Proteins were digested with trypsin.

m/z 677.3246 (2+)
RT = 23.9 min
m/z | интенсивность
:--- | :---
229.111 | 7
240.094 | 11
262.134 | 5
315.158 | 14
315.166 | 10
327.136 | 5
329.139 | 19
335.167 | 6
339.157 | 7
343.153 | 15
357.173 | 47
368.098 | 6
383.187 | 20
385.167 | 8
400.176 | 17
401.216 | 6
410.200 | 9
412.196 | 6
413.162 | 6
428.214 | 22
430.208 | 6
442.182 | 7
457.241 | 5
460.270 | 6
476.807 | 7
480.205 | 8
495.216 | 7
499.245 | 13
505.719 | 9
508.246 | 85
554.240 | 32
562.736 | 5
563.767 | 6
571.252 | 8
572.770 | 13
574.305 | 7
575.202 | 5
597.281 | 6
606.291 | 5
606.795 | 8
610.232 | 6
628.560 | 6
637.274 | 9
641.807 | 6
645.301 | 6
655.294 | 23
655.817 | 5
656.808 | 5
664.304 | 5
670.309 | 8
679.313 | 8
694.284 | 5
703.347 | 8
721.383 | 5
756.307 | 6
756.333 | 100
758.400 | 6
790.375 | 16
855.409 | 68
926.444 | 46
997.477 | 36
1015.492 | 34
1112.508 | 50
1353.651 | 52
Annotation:
554.240	y4
655.294	y5 +T
756.333	y6 +T
855.409	y7 +V
926.444	y8 +A
997.477	y9 +A
1112.508	y10 +D
606.291	y11++ +V
641.807	y12++ +A
357.173	b4
428.214	b5 +A
499.245	b6 +A
637.274	y5-H2O
597.281	y11-H2O++
410.200	b5-H2O
1353.651	precursor
Candidates, best first:
* AAVDAAVTTYEDK [very high]
Modified residues: none | Elemental formula: C58H92N14O23 | Precursor error: -8.4 ppm | Explained intensity: 52% | Backbone bonds with an ion: 9 of 12 | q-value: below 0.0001 | Observed mass: 1352.635 Da